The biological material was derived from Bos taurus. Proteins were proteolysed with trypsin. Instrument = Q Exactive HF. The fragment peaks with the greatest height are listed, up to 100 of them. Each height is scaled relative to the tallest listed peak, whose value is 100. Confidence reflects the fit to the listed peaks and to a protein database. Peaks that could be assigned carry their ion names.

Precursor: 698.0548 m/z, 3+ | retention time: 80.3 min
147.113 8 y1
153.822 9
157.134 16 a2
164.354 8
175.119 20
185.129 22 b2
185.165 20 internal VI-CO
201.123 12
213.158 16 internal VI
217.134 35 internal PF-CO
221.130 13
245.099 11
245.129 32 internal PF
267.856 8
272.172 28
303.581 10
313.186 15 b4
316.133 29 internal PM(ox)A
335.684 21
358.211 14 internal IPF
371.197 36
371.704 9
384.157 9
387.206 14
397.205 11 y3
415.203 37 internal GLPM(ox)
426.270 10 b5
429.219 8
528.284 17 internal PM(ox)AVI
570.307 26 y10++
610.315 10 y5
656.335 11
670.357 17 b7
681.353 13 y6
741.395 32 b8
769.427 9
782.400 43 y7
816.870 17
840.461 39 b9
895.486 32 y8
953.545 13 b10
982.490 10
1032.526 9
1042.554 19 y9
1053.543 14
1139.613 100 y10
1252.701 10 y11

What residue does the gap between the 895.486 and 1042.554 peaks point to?
The match is phenylalanine (F): gap 147.068, residue mass 147.068.

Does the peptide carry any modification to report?
Yes, this peptide has oxidation on M7.

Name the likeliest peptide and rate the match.
IAAGLPM(ox)AVIPFLTANVSYK
Assignment confidence: 0.99